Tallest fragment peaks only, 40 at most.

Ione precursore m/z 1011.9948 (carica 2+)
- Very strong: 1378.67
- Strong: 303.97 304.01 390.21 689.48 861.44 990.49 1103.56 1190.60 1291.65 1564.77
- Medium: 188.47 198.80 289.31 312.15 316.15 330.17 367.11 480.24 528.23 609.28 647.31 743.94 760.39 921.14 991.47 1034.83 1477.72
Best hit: ESLESVSTSLETLQEGTGR, probability 0.99
Calculated mass: 2021.9753 Da | Intensity explained: 64% | Bonds covered: 11 of 18 | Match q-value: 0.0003 | Protein match: Prominin 1 b isoform X1 (prom1b, A0AC58H1V2) | Measured neutral mass: 2021.975 Da | Stretches of unproven order: E1-L3, S5-V6, Q14-E15, G16-R19
Interpreted peaks:
b3-H2O: 312.15
b3: 330.17
y4: 390.21
b5-H2O: 528.23
y6: 647.31
y7: 760.39
y8: 861.44
y9: 990.49
y10: 1103.56
y11: 1190.60
y12: 1291.65
y13: 1378.67
y15: 1564.77

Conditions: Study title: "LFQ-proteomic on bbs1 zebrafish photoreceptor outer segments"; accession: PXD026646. In terms of species, the sample is from Danio rerio. Conditions of this sample: material: photoreceptor outer segments (retina); genotype: wild type sibling; time: adult, 5 months; extract: sucrose gradient enriched outer segments. Proteolysis was carried out with trypsin. Spectra were acquired by HCD fragmentation; the instrument was Q Exactive HF.